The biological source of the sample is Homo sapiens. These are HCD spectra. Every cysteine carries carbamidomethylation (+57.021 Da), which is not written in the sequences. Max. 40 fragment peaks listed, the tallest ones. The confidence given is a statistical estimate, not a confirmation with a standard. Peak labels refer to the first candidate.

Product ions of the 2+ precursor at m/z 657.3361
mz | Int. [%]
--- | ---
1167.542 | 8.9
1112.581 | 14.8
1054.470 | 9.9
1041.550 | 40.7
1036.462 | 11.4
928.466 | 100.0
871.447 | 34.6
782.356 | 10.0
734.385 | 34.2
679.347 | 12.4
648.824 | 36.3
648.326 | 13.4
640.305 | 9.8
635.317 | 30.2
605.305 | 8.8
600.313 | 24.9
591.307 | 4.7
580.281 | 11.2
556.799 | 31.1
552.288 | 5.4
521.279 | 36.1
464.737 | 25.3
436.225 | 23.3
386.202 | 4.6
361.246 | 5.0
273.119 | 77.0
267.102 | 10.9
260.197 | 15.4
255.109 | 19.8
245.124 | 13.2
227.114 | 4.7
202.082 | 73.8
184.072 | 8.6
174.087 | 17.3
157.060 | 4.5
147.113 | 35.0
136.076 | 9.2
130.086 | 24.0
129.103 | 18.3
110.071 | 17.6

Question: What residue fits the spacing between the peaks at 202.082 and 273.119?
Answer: The two peaks differ by 71.037; this matches alanine (A), residue mass 71.037.

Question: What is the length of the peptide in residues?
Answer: 12 amino acid residues.

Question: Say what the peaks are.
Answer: 147.113: y1 +K | 260.197: y2 +I | 361.246: y3 +T | 521.279: y4 +C | 635.317: y5 +N | 734.385: y6 +V | 871.447: y7 +H | 436.225: y7++ | 928.466: y8 +G | 464.737: y8++ | 1041.550: y9 +L | 1112.581: y10 +A | 556.799: y10++ | 600.313: y11++ +S | 202.082: b2 +NS | 273.119: b3 +A | 386.202: b4 +L | 580.281: b6 +GH | 679.347: b7 +V | 1054.470: b10 +NCT | 129.103: y1-H2O | 130.086: y1-NH3 | 591.307: y11-H2O++ | 184.072: b2-H2O | 255.109: b3-H2O | 1036.462: b10-H2O | 174.087: a2 | 245.124: a3 | 552.288: a6 | 648.326: p-H2O++ | 648.824: p-NH3++ | 110.071: H immonium

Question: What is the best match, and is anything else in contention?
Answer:
1. NSALGHVNCTIK	0.99

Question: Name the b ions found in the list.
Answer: b2, b3, b4, b6, b7 and b10.

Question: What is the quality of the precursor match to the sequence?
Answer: The calculated value is m/z 657.3352, and the resulting error is +1.4 ppm.